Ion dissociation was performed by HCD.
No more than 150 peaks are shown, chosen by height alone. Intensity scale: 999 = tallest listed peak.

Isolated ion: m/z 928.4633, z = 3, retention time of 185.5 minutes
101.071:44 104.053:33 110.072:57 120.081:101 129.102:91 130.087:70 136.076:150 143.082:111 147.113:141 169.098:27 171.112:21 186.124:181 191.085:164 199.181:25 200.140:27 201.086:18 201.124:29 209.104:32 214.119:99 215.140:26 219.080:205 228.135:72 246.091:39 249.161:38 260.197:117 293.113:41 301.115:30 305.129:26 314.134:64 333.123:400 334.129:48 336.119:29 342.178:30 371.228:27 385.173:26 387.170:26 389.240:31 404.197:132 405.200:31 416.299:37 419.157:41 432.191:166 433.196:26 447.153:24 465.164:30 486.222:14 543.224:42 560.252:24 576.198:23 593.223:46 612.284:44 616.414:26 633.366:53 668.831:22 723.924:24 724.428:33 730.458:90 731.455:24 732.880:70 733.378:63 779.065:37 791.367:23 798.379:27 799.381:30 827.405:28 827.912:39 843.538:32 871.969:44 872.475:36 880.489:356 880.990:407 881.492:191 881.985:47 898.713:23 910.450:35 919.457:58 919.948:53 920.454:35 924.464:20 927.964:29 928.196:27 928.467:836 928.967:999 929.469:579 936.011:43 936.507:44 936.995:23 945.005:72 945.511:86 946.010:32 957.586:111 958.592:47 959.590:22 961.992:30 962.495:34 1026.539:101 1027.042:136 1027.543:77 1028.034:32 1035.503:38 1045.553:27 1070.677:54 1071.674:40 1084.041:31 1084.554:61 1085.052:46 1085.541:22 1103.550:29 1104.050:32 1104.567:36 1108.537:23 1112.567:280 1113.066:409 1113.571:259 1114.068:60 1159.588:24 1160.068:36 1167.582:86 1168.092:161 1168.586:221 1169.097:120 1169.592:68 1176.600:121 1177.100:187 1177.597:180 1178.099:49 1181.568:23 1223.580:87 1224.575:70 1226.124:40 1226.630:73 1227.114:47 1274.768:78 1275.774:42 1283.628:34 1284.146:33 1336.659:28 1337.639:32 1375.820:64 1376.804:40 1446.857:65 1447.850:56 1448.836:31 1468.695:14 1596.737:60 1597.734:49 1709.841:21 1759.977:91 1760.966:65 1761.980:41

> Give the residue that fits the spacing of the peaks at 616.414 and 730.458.
It works out to 114.044, which fits asparagine (N) (residue mass 114.043).

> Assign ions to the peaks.
mz,ion
147.11,y1+
260.20,y2+
416.30,y3+
616.41,y5+
730.46,y6+
843.54,y7+
957.59,y8+
1070.68,y9+
1274.77,y11+
1375.82,y12+
1446.86,y13+
723.92,y13++
1759.98,y16+
880.49,y16++
945.01,y17++
1026.54,y18++
1084.04,y19++
1112.57,y20++
1176.60,y21++
1226.12,y22++
219.08,b2+
333.12,b3+
432.19,b4+
560.25,b5+
129.10,y1-H2O+
130.09,y1-NH3+
200.14,y3-NH3++
871.97,y16-NH3++
936.01,y17-H2O++
1103.55,y20-H2O++
1167.58,y21-H2O++
1168.09,y21-NH3++
543.22,b5-NH3+
191.09,a2+
305.13,a3+
404.20,a4+
928.47,prec+++
186.12,int NV-CO
201.12,int SL
214.12,int NV
228.14,int VQ
246.09,int MN
293.11,int YE
301.12,int QGD
314.13,int PTD
336.12,int GDY
342.18,int NVQ
385.17,int PTDA
465.16,int GDYE
486.22,int PTDAT
101.07,imm. Q
104.05,imm. M
120.08,imm. F
136.08,imm. Y
334.13,b3+ 13C
405.20,a4+ 13C
433.20,b4+ 13C
724.43,y13++ 13C
872.48,y16-NH3++ 13C
880.99,y16++ 13C
881.49,y16++ 13C2
936.51,y17-H2O++ 13C
945.51,y17++ 13C
946.01,y17++ 13C2
958.59,y8+ 13C
959.59,y8+ 13C2
1027.04,y18++ 13C
1027.54,y18++ 13C2
1071.67,y9+ 13C
1104.05,y20-H2O++ 13C
1113.07,y20++ 13C
1113.57,y20++ 13C2
1114.07,y20++ 13C3
1168.59,y21-NH3++ 13C
1169.10,y21-NH3++ 13C2
1169.59,y21-NH3++ 13C3
1177.10,y21++ 13C
1177.60,y21++ 13C2
1178.10,y21++ 13C3
1226.63,y22++ 13C
1275.77,y11+ 13C
1447.85,y13+ 13C
1760.97,y16+ 13C
1761.98,y16+ 13C2

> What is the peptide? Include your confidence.
SMNVQGDYEPTDATGFININSLRLK 0.99

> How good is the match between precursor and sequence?
Theory gives m/z 928.4605; the error is then +3.0 ppm.

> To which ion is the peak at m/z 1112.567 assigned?
It is y20++ at m/z 1112.567: the last 20 residues (GDYEPTDATGFININSLRLK), charge 2+.

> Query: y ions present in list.
y1, y2, y3, y5, y6, y7, y8, y9, y11, y12, y13, y16, y17, y18, y19, y20, y21 and y22.

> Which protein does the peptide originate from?
Argininosuccinate synthase (ASS1, P00966), residues 376 to 400.